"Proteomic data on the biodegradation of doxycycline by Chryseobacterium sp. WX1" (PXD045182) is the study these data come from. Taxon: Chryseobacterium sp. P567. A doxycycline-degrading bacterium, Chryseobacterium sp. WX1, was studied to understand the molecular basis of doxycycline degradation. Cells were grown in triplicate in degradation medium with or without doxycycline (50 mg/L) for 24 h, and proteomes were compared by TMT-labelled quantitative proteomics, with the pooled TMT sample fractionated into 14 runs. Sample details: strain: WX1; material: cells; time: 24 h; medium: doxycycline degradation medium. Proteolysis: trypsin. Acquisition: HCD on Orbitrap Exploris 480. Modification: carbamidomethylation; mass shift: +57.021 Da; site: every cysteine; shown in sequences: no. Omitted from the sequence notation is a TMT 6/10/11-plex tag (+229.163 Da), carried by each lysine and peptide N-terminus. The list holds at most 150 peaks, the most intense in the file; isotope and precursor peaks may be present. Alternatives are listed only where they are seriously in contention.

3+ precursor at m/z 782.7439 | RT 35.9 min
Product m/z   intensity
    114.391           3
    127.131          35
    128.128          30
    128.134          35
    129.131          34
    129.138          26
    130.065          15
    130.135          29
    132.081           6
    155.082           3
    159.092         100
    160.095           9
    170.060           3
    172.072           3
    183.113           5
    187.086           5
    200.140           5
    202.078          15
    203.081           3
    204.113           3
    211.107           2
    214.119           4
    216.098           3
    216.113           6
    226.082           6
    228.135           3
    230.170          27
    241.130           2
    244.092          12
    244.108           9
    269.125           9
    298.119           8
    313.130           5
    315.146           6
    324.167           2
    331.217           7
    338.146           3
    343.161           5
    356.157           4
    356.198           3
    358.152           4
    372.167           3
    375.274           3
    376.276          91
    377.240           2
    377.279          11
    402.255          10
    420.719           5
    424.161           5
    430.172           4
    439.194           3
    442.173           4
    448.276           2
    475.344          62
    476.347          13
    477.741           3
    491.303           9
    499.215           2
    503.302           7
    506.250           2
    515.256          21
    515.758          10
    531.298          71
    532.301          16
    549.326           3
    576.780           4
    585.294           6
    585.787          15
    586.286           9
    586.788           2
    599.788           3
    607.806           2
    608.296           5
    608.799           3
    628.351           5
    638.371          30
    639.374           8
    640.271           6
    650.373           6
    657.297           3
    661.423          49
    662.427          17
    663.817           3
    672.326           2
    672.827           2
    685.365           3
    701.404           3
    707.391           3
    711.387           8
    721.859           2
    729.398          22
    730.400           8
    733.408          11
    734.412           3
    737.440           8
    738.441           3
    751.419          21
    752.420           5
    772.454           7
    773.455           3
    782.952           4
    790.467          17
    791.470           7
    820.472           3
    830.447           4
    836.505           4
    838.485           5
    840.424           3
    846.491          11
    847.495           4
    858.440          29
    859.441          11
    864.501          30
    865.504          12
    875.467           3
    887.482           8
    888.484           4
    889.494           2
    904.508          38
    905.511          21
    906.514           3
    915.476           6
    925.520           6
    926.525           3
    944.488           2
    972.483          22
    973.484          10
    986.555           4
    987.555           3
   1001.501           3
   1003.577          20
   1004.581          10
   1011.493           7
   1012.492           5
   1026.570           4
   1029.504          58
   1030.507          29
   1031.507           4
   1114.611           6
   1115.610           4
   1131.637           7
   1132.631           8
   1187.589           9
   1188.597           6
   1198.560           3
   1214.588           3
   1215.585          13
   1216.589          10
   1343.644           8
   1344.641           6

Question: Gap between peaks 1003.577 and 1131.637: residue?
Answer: The observed gap, 128.060, agrees with the residue mass of glutamine (Q), 128.059.

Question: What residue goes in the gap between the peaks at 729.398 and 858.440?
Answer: Gap: 129.042 | Match: glutamate (E) | Residue mass: 129.043

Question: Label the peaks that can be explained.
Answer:
159.092	imm. W
376.276	y1
531.298	b3
475.344	y2
1029.504	b8
661.423	y3
904.508	y5
127.131	reporter ion
128.134	reporter ion
129.131	reporter ion
128.128	reporter ion
1030.507	b8 M+1
130.135	reporter ion
858.440	b6
230.170	tag ion
129.138	reporter ion
729.398	b5
972.483	b7
905.511	y5 M+1
1003.577	y6
790.467	y4
662.427	y3 M+1
532.301	b3 M+1
1215.585	b9
476.347	y2 M+1
244.092	internal EN
859.441	b6 M+1
377.279	y1 M+1
1004.581	y6 M+1
402.255	b2
973.484	b7 M+1
1216.589	b9 M+1
244.108	internal GW
1187.589	a9
160.095	imm. W M+1
1343.644	b10
711.387	b5-H2O
887.482	y5-NH3
730.400	b5 M+1
1011.493	b8-H2O
791.470	y4 M+1
503.302	a3
331.217	b1
772.454	y4-H2O
1131.637	y7
226.082	internal EN-H2O
1188.597	a9 M+1
1344.641	b10 M+1
1114.611	y7-NH3
315.146	internal WQ
216.113	internal GW-CO
200.140	internal QV-CO
343.161	internal VNE
1012.492	b8-H2O M+1
628.351	b4
986.555	y6-NH3
1115.610	y7-NH3 M+1
214.119	internal VN
830.447	a6
1031.507	b8 M+2
358.152	internal NGW
430.172	internal NEW
888.484	y5-NH3 M+1
172.072	internal NG
840.424	b6-H2O
987.555	y6-NH3 M+1
228.135	internal QV
1198.560	b9-NH3
701.404	a5
906.514	y5 M+2
372.167	internal GWQ
773.455	y4-H2O M+1
216.098	internal EN-CO
499.215	internal PTENG
889.494	y5-NH3 M+2
944.488	a7

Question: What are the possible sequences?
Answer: TAEPTENGWQVNEWVK
P(correct): 99%
Other contenders: none found

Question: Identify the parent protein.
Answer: 2,3,4,5-tetrahydropyridine-2,6-dicarboxylate N-succinyltransferase (CRDW_04360, A0A1N7KFH5, Chryseobacterium gambrini), residues 40 to 55.

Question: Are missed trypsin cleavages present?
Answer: None.

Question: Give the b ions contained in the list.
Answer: b1, b2, b3, b4, b5, b6, b7, b8, b9 and b10.